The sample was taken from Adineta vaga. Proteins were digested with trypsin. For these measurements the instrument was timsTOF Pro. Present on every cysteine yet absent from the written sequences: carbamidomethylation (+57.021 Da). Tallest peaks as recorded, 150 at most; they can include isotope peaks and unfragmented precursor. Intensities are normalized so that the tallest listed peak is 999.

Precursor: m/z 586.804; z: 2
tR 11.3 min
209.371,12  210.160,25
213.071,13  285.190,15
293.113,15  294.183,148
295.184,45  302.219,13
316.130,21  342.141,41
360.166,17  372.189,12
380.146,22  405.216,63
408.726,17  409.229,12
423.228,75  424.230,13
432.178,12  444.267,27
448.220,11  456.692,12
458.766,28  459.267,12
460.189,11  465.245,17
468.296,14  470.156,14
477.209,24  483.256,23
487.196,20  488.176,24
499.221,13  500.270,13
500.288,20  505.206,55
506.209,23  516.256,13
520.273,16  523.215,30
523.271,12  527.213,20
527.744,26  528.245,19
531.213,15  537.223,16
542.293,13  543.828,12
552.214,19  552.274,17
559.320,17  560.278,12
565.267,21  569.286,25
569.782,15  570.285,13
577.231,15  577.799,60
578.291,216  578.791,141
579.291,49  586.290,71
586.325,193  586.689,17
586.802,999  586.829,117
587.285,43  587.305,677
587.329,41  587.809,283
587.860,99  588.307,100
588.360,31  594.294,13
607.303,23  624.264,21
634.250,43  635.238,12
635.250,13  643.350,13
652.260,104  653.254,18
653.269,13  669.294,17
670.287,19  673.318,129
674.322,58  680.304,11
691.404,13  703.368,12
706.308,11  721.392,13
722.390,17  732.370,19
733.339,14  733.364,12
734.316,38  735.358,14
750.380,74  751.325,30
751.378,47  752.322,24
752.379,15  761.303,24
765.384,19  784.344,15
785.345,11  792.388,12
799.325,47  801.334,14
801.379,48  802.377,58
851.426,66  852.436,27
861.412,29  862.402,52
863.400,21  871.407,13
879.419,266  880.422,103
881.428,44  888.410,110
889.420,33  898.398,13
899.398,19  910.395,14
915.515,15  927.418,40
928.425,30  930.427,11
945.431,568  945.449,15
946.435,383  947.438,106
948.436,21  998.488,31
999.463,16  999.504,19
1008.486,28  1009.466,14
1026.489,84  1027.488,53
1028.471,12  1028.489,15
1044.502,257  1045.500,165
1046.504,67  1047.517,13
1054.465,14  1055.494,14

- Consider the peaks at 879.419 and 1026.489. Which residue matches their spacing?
  The step is 147.070; phenylalanine (F) has residue mass 147.068 and matches it.

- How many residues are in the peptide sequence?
  A total of 10 residues.

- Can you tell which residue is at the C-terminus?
  Residue: lysine (K).

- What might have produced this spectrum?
  KVGSQSYEFK, 99%

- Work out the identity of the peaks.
  b2-H2O 210.160
b3 285.190
internal YE 293.113
y2 294.183
y2 isotope 295.184
internal VGSQ 372.189
internal SYE 380.146
y3-H2O 405.216
y3 423.228
y3 isotope 424.230
b5-NH3 483.256
b5 500.288
internal SYEF 527.213
precursor-H2O 2+ 577.799
precursor-NH3 2+ 578.291
precursor-NH3 2+ isotope 578.791
precursor-NH3 2+ 2nd isotope 579.291
precursor 2+ 586.802
precursor 2+ isotope 587.305
precursor 2+ 2nd isotope 587.809
precursor 2+ 3rd isotope 588.307
y5 673.318
y5 isotope 674.322
b7-H2O 732.370
b7-NH3 733.364
b7 750.380
b7 isotope 751.378
b7 2nd isotope 752.379
y6-NH3 784.344
y6-NH3 isotope 785.345
y6 801.379
a8 851.426
a8 isotope 852.436
b8-H2O 861.412
b8-NH3 862.402
b8-NH3 isotope 863.400
b8 879.419
b8 isotope 880.422
b8 2nd isotope 881.428
y7 888.410
y7 isotope 889.420
y8-H2O 927.418
y8-H2O isotope 928.425
y8 945.431
y8 isotope 946.435
y8 2nd isotope 947.438
y8 3rd isotope 948.436
b9-H2O 1008.486
b9-NH3 1009.466
b9 1026.489
b9 isotope 1027.488
b9 2nd isotope 1028.489
y9 1044.502
y9 isotope 1045.500
y9 2nd isotope 1046.504

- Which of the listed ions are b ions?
  b3, b5, b7, b8 and b9.

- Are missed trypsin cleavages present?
  The chain stayed uncut after K1, which makes 1.

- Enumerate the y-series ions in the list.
  y2, y3, y5, y6, y7, y8 and y9.

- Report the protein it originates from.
  Lamin (XAT740_LOCUS21274, A0A814T7N2, Adineta ricciae), residues 478 to 487 (other genes whose proteins hold it: 4).